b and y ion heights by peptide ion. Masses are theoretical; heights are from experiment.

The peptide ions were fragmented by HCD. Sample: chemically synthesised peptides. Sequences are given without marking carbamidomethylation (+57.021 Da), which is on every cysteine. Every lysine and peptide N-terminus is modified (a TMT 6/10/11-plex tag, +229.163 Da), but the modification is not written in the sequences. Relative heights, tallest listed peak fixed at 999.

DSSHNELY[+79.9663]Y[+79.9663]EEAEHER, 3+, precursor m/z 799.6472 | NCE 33
175.12,120 y1
304.16,50 y2
328.66,170 b4++
345.20,50 b1
385.69,450 b5++
441.22,200 y3
450.21,999 b6++
506.75,380 b7++
519.26,100 b3
570.26,140 y4
628.26,260 b8++
641.30,170 y5
656.32,150 b4
693.23,80 y9++
749.78,260 b9++
770.34,220 y6
814.30,110 b10++
878.82,100 b11++
899.39,200 y7
1012.49,50 b7
1111.91,30 b15++
1142.42,200 y8
1385.44,140 y9
1498.53,70 y10

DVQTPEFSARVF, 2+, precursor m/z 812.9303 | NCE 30
166.09,20 y1
265.15,80 y2
345.20,709 b1
421.26,50 y3
444.27,370 b2
492.29,40 y4
572.32,519 b3
579.32,60 y5
673.37,889 b4
680.86,999 b10++
726.39,410 y6
730.39,539 b11++
855.44,40 y7
899.47,370 b6
952.49,539 y8
1046.54,120 b7
1053.54,220 y9
1133.57,70 b8
1181.59,180 y10
1280.66,300 y11

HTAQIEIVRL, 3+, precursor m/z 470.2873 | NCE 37
132.10,40 y1
184.12,170 b1++
234.64,300 b2++
270.16,160 b3++
288.20,110 y2
334.19,380 b4++
367.23,609 b1
387.27,400 y3
468.28,350 b2
500.36,460 y4
539.31,639 b3
629.40,999 y5
639.38,90 b9++
667.37,390 b4
742.48,440 y6
780.46,30 b5
870.54,160 y7
909.50,20 b6
941.58,20 y8

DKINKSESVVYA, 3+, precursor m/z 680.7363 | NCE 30
253.12,999 y2
345.20,158 b1
351.73,53 b2++
352.19,53 y3
408.27,53 b3++
643.92,53 b5++
751.96,105 b7++
795.48,263 b8++
845.01,578 b9++
894.55,631 b10++